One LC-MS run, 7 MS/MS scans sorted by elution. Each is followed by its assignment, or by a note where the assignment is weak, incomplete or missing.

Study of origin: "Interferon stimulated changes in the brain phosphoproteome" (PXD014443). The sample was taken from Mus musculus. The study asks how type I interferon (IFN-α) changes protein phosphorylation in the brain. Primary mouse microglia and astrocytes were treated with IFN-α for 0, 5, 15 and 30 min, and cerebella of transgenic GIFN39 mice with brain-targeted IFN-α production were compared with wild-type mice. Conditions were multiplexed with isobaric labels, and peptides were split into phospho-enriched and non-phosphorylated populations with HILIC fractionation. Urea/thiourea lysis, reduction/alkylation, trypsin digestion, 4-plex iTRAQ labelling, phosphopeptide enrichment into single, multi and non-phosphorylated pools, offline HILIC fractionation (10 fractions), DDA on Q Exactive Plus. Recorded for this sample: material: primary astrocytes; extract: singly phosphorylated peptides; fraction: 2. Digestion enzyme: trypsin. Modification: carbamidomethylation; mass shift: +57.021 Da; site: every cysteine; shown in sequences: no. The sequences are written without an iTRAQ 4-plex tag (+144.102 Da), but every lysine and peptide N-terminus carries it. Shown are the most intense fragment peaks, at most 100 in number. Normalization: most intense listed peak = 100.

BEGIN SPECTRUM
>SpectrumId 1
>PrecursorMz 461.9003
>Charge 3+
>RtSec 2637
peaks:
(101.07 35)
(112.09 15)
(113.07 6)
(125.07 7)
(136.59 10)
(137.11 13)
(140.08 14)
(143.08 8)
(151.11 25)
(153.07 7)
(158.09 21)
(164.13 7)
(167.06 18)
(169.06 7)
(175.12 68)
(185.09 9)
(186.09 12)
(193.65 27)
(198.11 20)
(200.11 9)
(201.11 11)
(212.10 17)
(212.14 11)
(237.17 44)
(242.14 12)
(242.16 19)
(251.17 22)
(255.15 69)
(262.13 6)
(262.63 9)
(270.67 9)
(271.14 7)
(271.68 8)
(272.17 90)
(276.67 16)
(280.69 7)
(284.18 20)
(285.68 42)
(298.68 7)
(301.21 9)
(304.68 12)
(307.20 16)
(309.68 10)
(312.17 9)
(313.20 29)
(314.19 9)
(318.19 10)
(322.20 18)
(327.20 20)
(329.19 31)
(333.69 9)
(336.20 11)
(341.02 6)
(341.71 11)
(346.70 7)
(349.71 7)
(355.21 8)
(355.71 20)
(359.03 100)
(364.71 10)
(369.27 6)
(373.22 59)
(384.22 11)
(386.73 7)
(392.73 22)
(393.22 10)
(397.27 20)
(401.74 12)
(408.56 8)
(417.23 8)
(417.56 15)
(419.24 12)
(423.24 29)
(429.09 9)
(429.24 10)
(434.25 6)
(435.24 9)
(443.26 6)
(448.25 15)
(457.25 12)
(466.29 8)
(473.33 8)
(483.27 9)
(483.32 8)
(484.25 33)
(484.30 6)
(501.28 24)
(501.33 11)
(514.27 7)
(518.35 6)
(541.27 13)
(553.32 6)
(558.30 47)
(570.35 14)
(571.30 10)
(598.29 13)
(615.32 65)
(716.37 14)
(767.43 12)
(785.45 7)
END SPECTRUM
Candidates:
1. RLSS(+79.97)TGGQTPR (fairly high, 95%)
PTMs: phosphorylation on S4
Error: +0.1 ppm
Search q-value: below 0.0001
Organism: Mus musculus
Measured neutral mass: 1382.679 Da
Labelled peaks:
101.07 → immonium Q
112.09 → immonium R-NH3
136.59 → y(2)(2+)
151.11 → b(1)(2+)
158.09 → y(1)-NH3
175.12 → y(1)
186.09 → GQ internal
242.14 → y(4)-H2O(2+)
242.16 → b(3)-H2O(2+)
251.17 → b(3)(2+)
255.15 → y(2)-NH3
271.14 → y(5)-NH3(2+)
272.17 → y(2)
285.68 → b(4)-H3PO4(2+)
301.21 → b(1)
336.20 → b(5)-H3PO4(2+)
355.21 → y(3)-H2O
364.71 → b(6)-H3PO4(2+)
373.22 → y(3)
393.22 → b(7)-H3PO4(2+)
397.27 → b(2)-NH3
429.24 → p-H3PO4(3+)
457.25 → b(8)-H3PO4(2+)
473.33 → a(3)
483.27 → y(4)-H2O
483.32 → b(3)-H2O
484.25 → y(4)-NH3
484.30 → b(3)-NH3
501.28 → y(4)
501.33 → b(3)
541.27 → y(5)-NH3
558.30 → y(5)
570.35 → b(4)-H3PO4
598.29 → y(6)-NH3
615.32 → y(6)
716.37 → y(7)

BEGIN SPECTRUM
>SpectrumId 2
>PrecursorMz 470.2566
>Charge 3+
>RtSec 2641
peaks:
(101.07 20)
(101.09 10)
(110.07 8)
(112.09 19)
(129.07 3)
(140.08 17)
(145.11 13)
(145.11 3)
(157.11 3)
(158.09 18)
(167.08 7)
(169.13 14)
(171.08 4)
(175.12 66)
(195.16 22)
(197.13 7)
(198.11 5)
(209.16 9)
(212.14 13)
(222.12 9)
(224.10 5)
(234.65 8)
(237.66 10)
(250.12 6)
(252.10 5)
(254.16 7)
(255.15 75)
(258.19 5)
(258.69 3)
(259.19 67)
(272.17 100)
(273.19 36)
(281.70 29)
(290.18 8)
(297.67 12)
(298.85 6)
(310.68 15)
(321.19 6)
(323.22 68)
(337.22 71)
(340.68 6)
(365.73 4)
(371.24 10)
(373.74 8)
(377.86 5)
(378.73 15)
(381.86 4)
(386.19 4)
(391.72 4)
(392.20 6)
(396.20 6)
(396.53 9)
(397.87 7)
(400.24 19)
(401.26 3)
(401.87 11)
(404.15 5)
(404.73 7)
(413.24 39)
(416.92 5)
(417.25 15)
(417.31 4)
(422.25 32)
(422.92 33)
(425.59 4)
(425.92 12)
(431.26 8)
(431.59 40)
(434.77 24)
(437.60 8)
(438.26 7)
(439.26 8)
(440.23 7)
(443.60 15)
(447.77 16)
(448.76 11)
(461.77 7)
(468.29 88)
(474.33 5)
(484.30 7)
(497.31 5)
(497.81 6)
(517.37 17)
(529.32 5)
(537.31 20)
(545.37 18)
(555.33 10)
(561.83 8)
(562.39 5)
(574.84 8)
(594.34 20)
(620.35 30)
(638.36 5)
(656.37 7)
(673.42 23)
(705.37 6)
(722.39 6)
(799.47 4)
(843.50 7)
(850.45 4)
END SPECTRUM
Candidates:
1. KGAQT(+79.97)SPVPR (medium, 65%)
2. KGAQTS(+79.97)PVPR (very low, 35%)
Localization is not certain.
Measured neutral mass: 1407.748 Da
Labelled peaks (best match):
101.07 → immonium Q
112.09 → immonium R-NH3
129.07 → GA internal
145.11 → intact tag
157.11 → y(1)-H2O
158.09 → y(1)-NH3
169.13 → PV-CO internal
175.12 → y(1)
197.13 → PV internal
209.16 → b(1)(2+)
234.65 → y(4)(2+)
237.66 → b(2)(2+)
254.16 → y(2)-H2O
255.15 → y(2)-NH3
272.17 → y(2)
273.19 → b(3)(2+)
337.22 → b(4)(2+)
371.24 → y(3)
378.73 → b(5)-H3PO4(2+)
417.31 → b(1)
422.25 → b(6)-H3PO4(2+)
437.60 → p-H3PO4(3+)
468.29 → y(4)
474.33 → b(2)
517.37 → a(3)
537.31 → y(5)-H2O
545.37 → b(3)
555.33 → y(5)
638.36 → y(6)-H3PO4
673.42 → b(4)
843.50 → b(6)-H3PO4

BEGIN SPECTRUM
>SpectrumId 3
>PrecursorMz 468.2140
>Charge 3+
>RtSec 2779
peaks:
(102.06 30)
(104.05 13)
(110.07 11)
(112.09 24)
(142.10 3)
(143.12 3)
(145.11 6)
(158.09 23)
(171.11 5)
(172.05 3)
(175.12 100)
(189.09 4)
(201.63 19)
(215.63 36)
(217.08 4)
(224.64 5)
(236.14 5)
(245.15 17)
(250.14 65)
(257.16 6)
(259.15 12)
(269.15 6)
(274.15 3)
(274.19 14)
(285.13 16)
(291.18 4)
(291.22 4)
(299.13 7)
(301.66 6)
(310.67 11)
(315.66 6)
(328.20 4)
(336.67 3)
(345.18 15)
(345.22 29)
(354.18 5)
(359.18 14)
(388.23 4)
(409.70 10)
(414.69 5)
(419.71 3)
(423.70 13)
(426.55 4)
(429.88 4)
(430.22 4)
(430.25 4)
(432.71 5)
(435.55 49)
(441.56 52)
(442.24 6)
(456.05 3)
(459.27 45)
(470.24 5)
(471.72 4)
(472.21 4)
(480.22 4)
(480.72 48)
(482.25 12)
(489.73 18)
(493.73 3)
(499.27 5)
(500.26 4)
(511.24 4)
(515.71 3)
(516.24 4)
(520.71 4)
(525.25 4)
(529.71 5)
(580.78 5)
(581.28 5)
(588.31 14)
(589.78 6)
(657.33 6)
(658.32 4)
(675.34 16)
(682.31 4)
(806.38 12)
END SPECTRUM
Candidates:
1. ERS(+79.97)MSENAVR (high, 99%)
PTMs: phosphorylation on S3
Error: +0.6 ppm
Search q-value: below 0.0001
Organism: Mus musculus
Measured neutral mass: 1401.620 Da
Labelled peaks:
102.06 → immonium E
104.05 → immonium M
112.09 → immonium R-NH3
143.12 → AV-CO internal
145.11 → intact tag
158.09 → y(1)-NH3
171.11 → AV internal
175.12 → y(1)
189.09 → SE-CO internal
215.63 → b(2)(2+)
217.08 → SE internal
250.14 → b(3)-H3PO4(2+)
257.16 → y(2)-NH3
274.15 → b(1)
274.19 → y(2)
299.13 → b(3)(2+)
315.66 → b(4)-H3PO4(2+)
328.20 → y(3)-NH3
345.22 → y(3)
359.18 → b(5)-H3PO4(2+)
423.70 → b(6)-H3PO4(2+)
430.25 → b(2)
435.55 → p-H3PO4(3+)
442.24 → y(4)-NH3
459.27 → y(4)
480.72 → b(7)-H3PO4(2+)
499.27 → b(3)-H3PO4
516.24 → b(8)-H3PO4(2+)
520.71 → b(7)-H2O(2+)
529.71 → b(7)(2+)
588.31 → y(5)
657.33 → y(6)-H2O
658.32 → y(6)-NH3
675.34 → y(6)
806.38 → y(7)

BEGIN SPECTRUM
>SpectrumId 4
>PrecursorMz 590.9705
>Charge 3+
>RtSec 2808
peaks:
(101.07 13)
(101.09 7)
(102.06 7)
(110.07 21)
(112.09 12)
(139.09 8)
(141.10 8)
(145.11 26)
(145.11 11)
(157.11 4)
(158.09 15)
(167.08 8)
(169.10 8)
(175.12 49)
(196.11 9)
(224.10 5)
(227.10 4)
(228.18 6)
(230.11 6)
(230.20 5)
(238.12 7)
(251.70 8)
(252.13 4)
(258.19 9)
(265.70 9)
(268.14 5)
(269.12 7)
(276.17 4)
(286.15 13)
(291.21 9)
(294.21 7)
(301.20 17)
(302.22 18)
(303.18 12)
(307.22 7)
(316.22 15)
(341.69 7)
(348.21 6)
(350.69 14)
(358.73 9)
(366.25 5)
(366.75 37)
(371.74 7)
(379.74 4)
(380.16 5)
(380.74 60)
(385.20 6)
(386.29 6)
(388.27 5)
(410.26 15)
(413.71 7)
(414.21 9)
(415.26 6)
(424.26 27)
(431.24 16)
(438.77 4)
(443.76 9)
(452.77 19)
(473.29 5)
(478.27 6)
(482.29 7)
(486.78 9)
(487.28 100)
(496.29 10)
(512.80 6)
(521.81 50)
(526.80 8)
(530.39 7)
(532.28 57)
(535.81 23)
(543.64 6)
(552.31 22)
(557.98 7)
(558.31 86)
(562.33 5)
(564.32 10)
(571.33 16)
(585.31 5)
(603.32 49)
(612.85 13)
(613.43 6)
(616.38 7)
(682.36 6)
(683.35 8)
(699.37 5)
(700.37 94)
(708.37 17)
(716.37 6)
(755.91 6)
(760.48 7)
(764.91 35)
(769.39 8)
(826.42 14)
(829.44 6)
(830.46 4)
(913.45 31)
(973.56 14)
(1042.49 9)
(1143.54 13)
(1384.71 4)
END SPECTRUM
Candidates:
1. LKTESGS(+79.97)PATQQR (high, 99%)
PTMs: phosphorylation on S7
Error: -1.1 ppm
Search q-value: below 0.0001
Organism: Mus musculus
Measured neutral mass: 1769.890 Da
Labelled peaks:
101.07 → immonium Q
102.06 → immonium E
112.09 → immonium R-NH3
141.10 → PA-CO internal
145.11 → intact tag
157.11 → y(1)-H2O
158.09 → y(1)-NH3
169.10 → PA internal
175.12 → y(1)
230.11 → TQ internal
230.20 → a(1)
258.19 → b(1)
265.70 → b(2)(2+)
286.15 → y(2)-NH3
303.18 → y(2)
307.22 → b(3)-H2O(2+)
316.22 → b(3)(2+)
341.69 → y(6)-H2O(2+)
350.69 → y(6)(2+)
371.74 → b(4)-H2O(2+)
380.74 → b(4)(2+)
385.20 → y(7)-H3PO4(2+)
413.71 → y(8)-H3PO4(2+)
414.21 → y(3)-NH3
415.26 → b(5)-H2O(2+)
424.26 → b(5)(2+)
431.24 → y(3)
443.76 → b(6)-H2O(2+)
452.77 → b(6)(2+)
487.28 → b(7)-H3PO4(2+)
530.39 → b(2)
532.28 → y(4)
535.81 → b(8)-H3PO4(2+)
558.31 → p-H3PO4(3+)
571.33 → b(9)-H3PO4(2+)
585.31 → y(5)-H2O
603.32 → y(5)
613.43 → b(3)-H2O
682.36 → y(6)-H2O
683.35 → y(6)-NH3
700.37 → y(6)
708.37 → y(12)-H3PO4(2+)
760.48 → b(4)
769.39 → y(7)-H3PO4
826.42 → y(8)-H3PO4
913.45 → y(9)-H3PO4
973.56 → b(7)-H3PO4
1042.49 → y(10)-H3PO4
1143.54 → y(11)-H3PO4

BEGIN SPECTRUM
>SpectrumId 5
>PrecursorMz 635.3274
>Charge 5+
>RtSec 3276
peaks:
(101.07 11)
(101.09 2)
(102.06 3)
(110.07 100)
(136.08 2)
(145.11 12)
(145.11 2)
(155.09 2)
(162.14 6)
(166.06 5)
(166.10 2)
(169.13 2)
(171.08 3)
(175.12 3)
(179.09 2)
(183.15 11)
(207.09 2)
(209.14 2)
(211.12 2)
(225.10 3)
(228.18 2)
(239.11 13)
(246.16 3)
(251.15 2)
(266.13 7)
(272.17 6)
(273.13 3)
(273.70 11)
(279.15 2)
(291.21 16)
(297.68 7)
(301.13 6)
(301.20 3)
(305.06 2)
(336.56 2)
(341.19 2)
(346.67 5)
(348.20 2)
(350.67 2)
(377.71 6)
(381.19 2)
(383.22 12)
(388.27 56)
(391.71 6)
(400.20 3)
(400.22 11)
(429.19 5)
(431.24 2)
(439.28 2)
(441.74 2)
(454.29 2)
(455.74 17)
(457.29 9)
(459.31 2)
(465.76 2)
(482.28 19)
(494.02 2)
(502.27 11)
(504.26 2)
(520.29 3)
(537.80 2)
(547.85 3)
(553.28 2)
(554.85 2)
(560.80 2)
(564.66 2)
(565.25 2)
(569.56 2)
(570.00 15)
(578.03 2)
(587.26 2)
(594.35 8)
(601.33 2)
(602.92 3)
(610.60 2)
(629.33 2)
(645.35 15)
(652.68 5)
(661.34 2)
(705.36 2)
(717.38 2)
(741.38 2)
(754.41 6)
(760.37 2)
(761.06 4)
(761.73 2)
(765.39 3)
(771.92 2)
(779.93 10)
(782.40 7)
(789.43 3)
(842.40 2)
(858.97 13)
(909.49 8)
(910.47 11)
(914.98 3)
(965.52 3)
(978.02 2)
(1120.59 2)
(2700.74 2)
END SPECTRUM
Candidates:
1. THVYHQPIHTSAPGSRPVGNISHS(+79.97)PK (high, 99%)
PTMs: phosphorylation on S24
Error: +1.1 ppm
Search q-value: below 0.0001
Organism: Mus musculus
Measured neutral mass: 3171.601 Da
Labelled peaks:
101.07 → immonium Q
110.07 → immonium H
136.08 → immonium Y
145.11 → intact tag
207.09 → SH-H2O internal
211.12 → HT-CO internal
225.10 → SH internal
239.11 → HT internal
246.16 → b(1)
251.15 → IH internal
266.13 → HQ internal
273.13 → YH-CO internal
291.21 → y(1)
297.68 → y(4)-H3PO4(2+)
301.13 → YH internal
305.06 → HS(+79.97) internal
341.19 → y(5)-H3PO4(2+)
346.67 → y(4)(2+)
348.20 → PIH internal
383.22 → b(2)
388.27 → y(2)
391.71 → b(5)(2+)
400.20 → HVY internal
429.19 → YHQ internal
454.29 → a(3)
455.74 → b(6)(2+)
457.29 → y(3)-H3PO4
482.28 → b(3)
504.26 → b(7)(2+)
560.80 → b(8)(2+)
594.35 → y(4)-H3PO4
629.33 → b(9)(2+)
645.35 → b(4)
754.41 → a(5)
761.06 → b(20)(3+)
779.93 → y(14)-H3PO4(2+)
782.40 → b(5)
858.97 → y(16)-H3PO4(2+)
909.49 → y(17)-H3PO4(2+)
910.47 → b(6)
965.52 → y(8)-H3PO4
978.02 → y(18)-H3PO4(2+)

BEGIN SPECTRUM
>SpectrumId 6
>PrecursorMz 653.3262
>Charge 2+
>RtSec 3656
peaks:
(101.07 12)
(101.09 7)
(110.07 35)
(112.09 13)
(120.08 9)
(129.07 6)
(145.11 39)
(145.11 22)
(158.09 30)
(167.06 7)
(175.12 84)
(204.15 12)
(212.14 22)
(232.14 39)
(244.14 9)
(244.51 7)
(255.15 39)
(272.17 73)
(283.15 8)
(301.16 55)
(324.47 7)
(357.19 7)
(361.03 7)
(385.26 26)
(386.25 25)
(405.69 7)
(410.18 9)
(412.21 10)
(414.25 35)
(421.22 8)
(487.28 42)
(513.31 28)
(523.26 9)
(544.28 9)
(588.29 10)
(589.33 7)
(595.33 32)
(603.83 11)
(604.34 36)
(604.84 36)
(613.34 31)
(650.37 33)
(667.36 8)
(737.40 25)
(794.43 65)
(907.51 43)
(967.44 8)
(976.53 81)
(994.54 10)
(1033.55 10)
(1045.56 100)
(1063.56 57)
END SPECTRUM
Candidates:
1. SS(+79.97)LGSHQLPR (high, 98%)
PTMs: phosphorylation on S2
Error: +1.4 ppm
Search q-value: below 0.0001
Organism: Mus musculus
Measured neutral mass: 1304.638 Da
Labelled peaks:
101.07 → immonium Q
110.07 → immonium H
112.09 → immonium R-NH3
145.11 → intact tag
158.09 → y(1)-NH3
175.12 → y(1)
204.15 → a(1)
232.14 → b(1)
255.15 → y(2)-NH3
272.17 → y(2)
301.16 → b(2)-H3PO4
385.26 → y(3)
410.18 → GSHQ internal
412.21 → b(7)-H3PO4(2+)
414.25 → b(3)-H3PO4
513.31 → y(4)
604.34 → p-H3PO4(2+)
604.84 → p-H3PO4(2+) iso1
650.37 → y(5)
737.40 → y(6)
794.43 → y(7)
907.51 → y(8)
976.53 → y(9)-H3PO4
1033.55 → b(9)-H3PO4

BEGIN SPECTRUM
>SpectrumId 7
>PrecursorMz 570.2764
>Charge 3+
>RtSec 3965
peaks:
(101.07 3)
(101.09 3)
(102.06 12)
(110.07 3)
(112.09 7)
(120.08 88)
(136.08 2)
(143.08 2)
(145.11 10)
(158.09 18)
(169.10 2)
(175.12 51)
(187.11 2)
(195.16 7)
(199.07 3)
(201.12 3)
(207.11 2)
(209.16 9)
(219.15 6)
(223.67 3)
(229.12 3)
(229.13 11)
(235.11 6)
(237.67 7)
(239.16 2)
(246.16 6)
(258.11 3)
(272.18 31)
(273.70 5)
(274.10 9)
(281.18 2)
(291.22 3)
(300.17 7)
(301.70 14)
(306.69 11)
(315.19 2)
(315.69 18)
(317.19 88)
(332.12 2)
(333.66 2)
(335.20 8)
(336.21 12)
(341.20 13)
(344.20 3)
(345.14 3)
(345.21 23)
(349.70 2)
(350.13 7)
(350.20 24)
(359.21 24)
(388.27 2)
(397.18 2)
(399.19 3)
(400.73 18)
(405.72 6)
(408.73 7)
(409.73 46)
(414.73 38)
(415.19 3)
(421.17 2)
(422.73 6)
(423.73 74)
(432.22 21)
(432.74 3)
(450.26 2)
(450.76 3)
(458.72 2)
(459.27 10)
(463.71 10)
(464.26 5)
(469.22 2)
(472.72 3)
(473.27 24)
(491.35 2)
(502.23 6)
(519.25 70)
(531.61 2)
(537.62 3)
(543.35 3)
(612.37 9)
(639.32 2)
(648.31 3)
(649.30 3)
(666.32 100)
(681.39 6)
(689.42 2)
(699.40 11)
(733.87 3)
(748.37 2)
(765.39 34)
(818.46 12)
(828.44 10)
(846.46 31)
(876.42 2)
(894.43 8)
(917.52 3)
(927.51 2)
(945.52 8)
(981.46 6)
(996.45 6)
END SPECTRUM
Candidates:
1. KGS(+79.97)SSEVFSDAAR (low, 60%)
2. KGSS(+79.97)SEVFSDAAR (very low, 35%)
Localization is not certain.
Organism: Mus musculus
Measured neutral mass: 1707.807 Da
Labelled peaks (best match):
102.06 → immonium E
112.09 → immonium R-NH3
120.08 → immonium F
143.08 → AA internal
145.11 → intact tag
158.09 → y(1)-NH3
175.12 → y(1)
201.12 → EV-CO internal
207.11 → FS-CO internal
209.16 → b(1)(2+)
229.12 → EV internal
229.13 → y(2)-NH3
235.11 → FS internal
237.67 → b(2)(2+)
246.16 → y(2)
258.11 → DAA internal
272.18 → b(3)-H3PO4(2+)
274.10 → SDA internal
300.17 → y(3)-NH3
315.69 → b(4)-H3PO4(2+)
317.19 → y(3)
332.12 → FSD-H2O internal
333.66 → y(6)(2+)
345.14 → SDAA internal
350.13 → FSD internal
359.21 → b(5)-H3PO4(2+)
399.19 → b(5)-H2O(2+)
415.19 → y(4)-NH3
421.17 → FSDA internal
423.73 → b(6)-H3PO4(2+)
432.22 → y(4)
463.71 → b(6)-H2O(2+)
472.72 → b(6)(2+)
473.27 → b(7)-H3PO4(2+)
502.23 → y(5)-NH3
519.25 → y(5)
537.62 → p-H3PO4(3+)
543.35 → b(3)-H3PO4
648.31 → y(6)-H2O
649.30 → y(6)-NH3
666.32 → y(6)
765.39 → y(7)
846.46 → b(6)-H3PO4
876.42 → y(8)-H2O
894.43 → y(8)
945.52 → b(7)-H3PO4
981.46 → y(9)